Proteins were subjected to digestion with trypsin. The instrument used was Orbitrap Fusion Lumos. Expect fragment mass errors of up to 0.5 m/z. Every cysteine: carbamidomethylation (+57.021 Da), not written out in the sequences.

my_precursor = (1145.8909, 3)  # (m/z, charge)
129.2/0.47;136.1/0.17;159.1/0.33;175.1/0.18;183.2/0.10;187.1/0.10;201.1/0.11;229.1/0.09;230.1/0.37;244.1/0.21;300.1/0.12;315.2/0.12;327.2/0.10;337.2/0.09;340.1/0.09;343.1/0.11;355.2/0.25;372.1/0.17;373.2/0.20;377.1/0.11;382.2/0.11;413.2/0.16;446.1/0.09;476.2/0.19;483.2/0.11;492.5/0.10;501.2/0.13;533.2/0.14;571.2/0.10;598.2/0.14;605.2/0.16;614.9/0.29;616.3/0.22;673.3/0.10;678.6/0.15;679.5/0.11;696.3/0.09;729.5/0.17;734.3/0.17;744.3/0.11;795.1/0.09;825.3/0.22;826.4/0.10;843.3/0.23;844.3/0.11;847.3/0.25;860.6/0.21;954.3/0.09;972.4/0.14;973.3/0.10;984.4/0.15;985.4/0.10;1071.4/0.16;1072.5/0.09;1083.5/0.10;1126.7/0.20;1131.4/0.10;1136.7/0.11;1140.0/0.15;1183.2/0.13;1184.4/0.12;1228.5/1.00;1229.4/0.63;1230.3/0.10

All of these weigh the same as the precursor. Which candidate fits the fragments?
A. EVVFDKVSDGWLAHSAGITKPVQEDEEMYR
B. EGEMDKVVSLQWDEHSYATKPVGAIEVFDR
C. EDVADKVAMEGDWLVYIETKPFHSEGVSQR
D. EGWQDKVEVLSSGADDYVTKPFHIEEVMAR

It's D: EGWQDKVEVLSSGADDYVTKPFHIEEVMAR.

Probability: 99%
Marked peaks: 1228.5 -> y10, 1229.4 -> y10 iso1, 159.1 -> Imm-W, 614.9 -> y10++, 847.3 -> y7, 843.3 -> b7, 616.3 -> b5, 825.3 -> b7-H2O, 860.6 -> y14++, 373.2 -> b3, 1126.7 -> y20++, 476.2 -> y4, 175.1 -> y1, 729.5 -> y12++, 734.3 -> y6, 136.1 -> Imm-Y, 605.2 -> y5, 1071.4 -> b9, 1140.0 -> p-H2O+++, 984.4 -> y8, 972.4 -> b8, 598.2 -> b5-H2O, 1183.2 -> y21++, 501.2 -> b4, 744.3 -> b6, 844.3 -> b7 iso1, 483.2 -> b4-H2O, 377.1 -> y3, 826.4 -> b7-H2O iso1, 187.1 -> b2 or b3++, 985.4 -> y8 iso1, 973.3 -> b8 iso1, 1131.4 -> y9, 1072.5 -> b9 iso1, 954.3 -> b8-H2O, 229.1 -> y2-NH3